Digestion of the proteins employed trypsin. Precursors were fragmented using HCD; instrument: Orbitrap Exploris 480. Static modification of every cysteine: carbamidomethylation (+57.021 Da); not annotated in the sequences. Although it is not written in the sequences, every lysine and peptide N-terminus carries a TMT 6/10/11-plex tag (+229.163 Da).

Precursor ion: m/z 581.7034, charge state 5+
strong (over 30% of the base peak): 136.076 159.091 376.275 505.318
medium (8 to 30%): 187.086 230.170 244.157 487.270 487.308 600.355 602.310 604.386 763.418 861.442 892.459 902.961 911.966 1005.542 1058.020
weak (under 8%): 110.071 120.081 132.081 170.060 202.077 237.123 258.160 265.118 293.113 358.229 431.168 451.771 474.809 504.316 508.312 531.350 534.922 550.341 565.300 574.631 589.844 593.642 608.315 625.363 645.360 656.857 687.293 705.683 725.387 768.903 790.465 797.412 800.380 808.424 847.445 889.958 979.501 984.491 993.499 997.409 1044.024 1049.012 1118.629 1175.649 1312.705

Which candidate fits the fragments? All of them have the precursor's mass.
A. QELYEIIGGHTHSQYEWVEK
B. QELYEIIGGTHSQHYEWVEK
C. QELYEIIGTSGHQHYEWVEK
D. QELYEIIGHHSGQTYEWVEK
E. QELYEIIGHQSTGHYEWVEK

Final answer: D, QELYEIIGHHSGQTYEWVEK.

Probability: 99%
Labelled peaks: y1 = 376.275, y2 = 505.318, y3 = 604.386, y4 = 790.465, b1 = 358.229, b2 = 487.270, b3 = 600.355, b4 = 763.418, b5 = 892.459, b6 = 1005.542, b7 = 1118.629, b8 = 1175.649, b9 = 1312.705, b9++ = 656.857, b10++ = 725.387, b11++ = 768.903, b12++ = 797.412, b13++ = 861.442, b13+++ = 574.631, b14++ = 911.966, b14+++ = 608.315, b15++ = 993.499, b16++ = 1058.020, b16+++ = 705.683, y2-H2O = 487.308, y2-H2O++ = 244.157, b14-H2O++ = 902.961, b15-H2O++ = 984.491, b16-H2O++ = 1049.012, TY-CO internal = 237.123, TY internal = 265.118, YE internal = 293.113, immonium H = 110.071, immonium Y = 136.076, immonium W = 159.091, whole tag = 230.170